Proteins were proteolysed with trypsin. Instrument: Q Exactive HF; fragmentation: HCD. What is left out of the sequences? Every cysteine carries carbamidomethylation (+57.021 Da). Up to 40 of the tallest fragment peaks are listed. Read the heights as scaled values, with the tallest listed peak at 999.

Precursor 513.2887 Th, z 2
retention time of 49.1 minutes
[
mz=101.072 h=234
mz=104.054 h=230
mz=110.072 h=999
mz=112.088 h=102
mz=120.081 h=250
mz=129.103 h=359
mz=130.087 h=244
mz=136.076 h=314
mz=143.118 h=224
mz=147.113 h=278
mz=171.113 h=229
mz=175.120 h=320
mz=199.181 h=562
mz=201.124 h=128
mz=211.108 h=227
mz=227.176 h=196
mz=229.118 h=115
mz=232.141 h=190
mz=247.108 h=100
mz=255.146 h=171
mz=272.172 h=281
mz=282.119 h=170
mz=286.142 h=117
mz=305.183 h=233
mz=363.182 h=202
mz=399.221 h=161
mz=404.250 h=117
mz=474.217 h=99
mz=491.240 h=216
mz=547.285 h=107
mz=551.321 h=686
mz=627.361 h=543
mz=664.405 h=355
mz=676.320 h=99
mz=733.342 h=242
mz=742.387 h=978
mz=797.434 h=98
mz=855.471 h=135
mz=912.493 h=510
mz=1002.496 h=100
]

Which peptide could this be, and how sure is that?
LGIDLNQPR
Reliability: very strong

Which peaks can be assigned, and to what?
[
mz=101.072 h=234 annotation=immonium Q
mz=104.054 h=230 annotation=?
mz=110.072 h=999 annotation=?
mz=112.088 h=102 annotation=immonium R-NH3
mz=120.081 h=250 annotation=?
mz=129.103 h=359 annotation=?
mz=130.087 h=244 annotation=?
mz=136.076 h=314 annotation=?
mz=143.118 h=224 annotation=a2
mz=147.113 h=278 annotation=?
mz=171.113 h=229 annotation=b2
mz=175.120 h=320 annotation=y1
mz=199.181 h=562 annotation=?
mz=201.124 h=128 annotation=?
mz=211.108 h=227 annotation=?
mz=227.176 h=196 annotation=?
mz=229.118 h=115 annotation=?
mz=232.141 h=190 annotation=?
mz=247.108 h=100 annotation=?
mz=255.146 h=171 annotation=y2-NH3
mz=272.172 h=281 annotation=y2
mz=282.119 h=170 annotation=?
mz=286.142 h=117 annotation=int GID
mz=305.183 h=233 annotation=?
mz=363.182 h=202 annotation=y6-NH3++
mz=399.221 h=161 annotation=b4
mz=404.250 h=117 annotation=?
mz=474.217 h=99 annotation=?
mz=491.240 h=216 annotation=?
mz=547.285 h=107 annotation=?
mz=551.321 h=686 annotation=?
mz=627.361 h=543 annotation=y5
mz=664.405 h=355 annotation=?
mz=676.320 h=99 annotation=?
mz=733.342 h=242 annotation=?
mz=742.387 h=978 annotation=y6
mz=797.434 h=98 annotation=?
mz=855.471 h=135 annotation=y7
mz=912.493 h=510 annotation=y8
mz=1002.496 h=100 annotation=?
]

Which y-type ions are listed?
y1, y2, y5, y6, y7 and y8.

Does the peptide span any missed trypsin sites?
Missed cleavages: none.